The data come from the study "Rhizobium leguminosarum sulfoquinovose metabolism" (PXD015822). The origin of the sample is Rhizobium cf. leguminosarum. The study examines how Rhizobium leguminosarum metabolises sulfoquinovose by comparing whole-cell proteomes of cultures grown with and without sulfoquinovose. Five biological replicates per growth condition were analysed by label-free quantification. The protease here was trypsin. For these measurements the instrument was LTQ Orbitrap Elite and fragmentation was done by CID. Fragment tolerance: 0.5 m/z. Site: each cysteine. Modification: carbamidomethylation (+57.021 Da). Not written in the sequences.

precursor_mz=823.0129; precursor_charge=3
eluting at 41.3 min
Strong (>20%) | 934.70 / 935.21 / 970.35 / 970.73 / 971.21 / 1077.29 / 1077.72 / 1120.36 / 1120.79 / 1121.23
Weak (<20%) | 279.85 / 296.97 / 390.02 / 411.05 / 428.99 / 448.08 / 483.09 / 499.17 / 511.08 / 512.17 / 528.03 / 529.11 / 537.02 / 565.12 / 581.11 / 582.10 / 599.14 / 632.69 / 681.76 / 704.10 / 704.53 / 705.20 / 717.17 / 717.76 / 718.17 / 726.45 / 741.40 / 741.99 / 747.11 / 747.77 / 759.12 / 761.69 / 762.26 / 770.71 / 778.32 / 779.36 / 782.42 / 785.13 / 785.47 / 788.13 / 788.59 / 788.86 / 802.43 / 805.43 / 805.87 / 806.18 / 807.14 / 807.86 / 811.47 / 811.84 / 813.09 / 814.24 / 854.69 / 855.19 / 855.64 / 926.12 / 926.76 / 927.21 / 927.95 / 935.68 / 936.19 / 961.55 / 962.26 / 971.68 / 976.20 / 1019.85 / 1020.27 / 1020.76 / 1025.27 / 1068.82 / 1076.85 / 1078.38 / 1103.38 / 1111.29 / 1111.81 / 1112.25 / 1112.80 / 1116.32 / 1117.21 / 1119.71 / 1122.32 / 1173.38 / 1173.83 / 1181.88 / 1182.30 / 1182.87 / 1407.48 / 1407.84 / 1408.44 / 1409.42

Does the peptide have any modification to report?
No modifications to list.

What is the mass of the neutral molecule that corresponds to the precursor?
2466.017 Da. Working: subtract the proton mass 1.00728 from the m/z, then multiply by 3.

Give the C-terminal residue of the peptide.
Lysine, symbol K.

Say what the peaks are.
b5 528.03, b5 13C 529.11, y13^2+ 704.53, y16^2+ 855.19, y17^2+ 934.70, y18^2+ 970.73, y19^2+ 1020.27, y20^2+ 1077.29, y21-H2O^2+ or y21-NH3^2+ 1111.81, y21^2+ 1120.79, y13 1407.48

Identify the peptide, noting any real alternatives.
{"NLSNVACADDGSFCDDQVTHGGK": "99%"}

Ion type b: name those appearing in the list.
b5.

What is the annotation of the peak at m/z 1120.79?
At m/z 1120.79 the ion is y21^2+, which denotes the last 21 residues (SNVACADDGSFCDDQVTHGGK), charge 2+.

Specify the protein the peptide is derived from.
Porin family protein (HLI17_03705, A0A7Y2W499, Rhizobium laguerreae), residues 169 to 191.